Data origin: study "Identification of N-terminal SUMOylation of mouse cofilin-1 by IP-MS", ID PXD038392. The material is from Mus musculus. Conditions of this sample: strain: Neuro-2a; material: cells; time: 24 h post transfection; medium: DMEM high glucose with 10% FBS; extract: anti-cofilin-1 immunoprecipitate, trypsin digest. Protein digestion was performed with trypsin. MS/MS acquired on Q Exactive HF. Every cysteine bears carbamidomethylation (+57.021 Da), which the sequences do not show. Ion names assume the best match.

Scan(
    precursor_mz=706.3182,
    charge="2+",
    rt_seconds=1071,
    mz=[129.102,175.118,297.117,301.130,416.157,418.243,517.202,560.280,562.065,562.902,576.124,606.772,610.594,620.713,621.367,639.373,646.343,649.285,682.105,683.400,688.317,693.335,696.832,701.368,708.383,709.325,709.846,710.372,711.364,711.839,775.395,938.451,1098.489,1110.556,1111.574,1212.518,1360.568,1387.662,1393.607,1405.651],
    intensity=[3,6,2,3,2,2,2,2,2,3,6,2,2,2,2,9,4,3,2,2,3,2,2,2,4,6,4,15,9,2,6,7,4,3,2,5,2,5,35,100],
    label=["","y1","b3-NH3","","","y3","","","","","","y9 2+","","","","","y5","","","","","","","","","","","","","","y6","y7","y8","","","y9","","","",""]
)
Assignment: QANCYEEVKDR (0.90)
Modified residues: only the fixed ones; Chemical formula: C57H90N18O22S; Protein's organism: Mus musculus; Precursor neutral mass: 1410.622 Da; Residues whose order the peaks leave open: Q1-A2, E7-V8, K9-D10